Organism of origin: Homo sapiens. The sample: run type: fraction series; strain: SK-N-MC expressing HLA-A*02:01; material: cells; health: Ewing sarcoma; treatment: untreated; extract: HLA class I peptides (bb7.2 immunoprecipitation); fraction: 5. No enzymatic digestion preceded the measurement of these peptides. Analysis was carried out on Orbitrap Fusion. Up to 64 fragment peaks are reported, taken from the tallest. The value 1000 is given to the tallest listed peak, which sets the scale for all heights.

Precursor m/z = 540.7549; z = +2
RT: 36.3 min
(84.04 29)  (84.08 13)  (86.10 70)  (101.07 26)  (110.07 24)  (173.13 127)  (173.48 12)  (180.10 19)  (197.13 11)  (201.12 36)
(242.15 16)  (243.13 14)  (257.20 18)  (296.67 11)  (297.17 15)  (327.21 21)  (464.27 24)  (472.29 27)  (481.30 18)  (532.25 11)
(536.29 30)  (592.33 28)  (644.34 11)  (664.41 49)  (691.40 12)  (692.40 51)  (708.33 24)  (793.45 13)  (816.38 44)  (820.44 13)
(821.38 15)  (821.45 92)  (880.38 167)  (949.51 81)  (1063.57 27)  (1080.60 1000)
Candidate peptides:
  SLGDGDIRTM(ox) - highly likely, 90%
Modified residues: oxidation on M10
Chemical formula: C42H73N13O18S
Error: +3.3 ppm
Bond coverage: 3 of 9
Protein: Condensin complex subunit 2 (NCAPH, Q15003)
Location: 408-417
Species: Homo sapiens
Precursor neutral mass: 1079.495 Da
Order taken from the database: S1-L2, G3-D4, G5-D6, I7-M10
Assigned peaks:
(84.04 29)(unknown)  (84.08 13)(unknown)  (86.10 70)(immonium L/I)  (101.07 26)(unknown)  (110.07 24)(unknown)  (173.13 127)(a2)  (173.48 12)(unknown)  (180.10 19)(unknown)  (197.13 11)(unknown)  (201.12 36)(b2)
(242.15 16)(unknown)  (243.13 14)(unknown)  (257.20 18)(unknown)  (296.67 11)(unknown)  (297.17 15)(unknown)  (327.21 21)(unknown)  (464.27 24)(unknown)  (472.29 27)(y4-CH4SO)  (481.30 18)(unknown)  (532.25 11)(unknown)
(536.29 30)(y4)  (592.33 28)(unknown)  (644.34 11)(y6-CH4SO)  (664.41 49)(unknown)  (691.40 12)(unknown)  (692.40 51)(unknown)  (708.33 24)(y6)  (793.45 13)(unknown)  (816.38 44)(y8-CH4SO)  (820.44 13)(unknown)
(821.38 15)(unknown)  (821.45 92)(unknown)  (880.38 167)(y8)  (949.51 81)(unknown)  (1063.57 27)(unknown)  (1080.60 1000)(unknown)
Likely co-fragmented peptide: GLRHQVEQL [z=2] - b3 at 327.21, b4 at 464.27, b5 at 592.33, b6 at 691.40, b7 at 820.44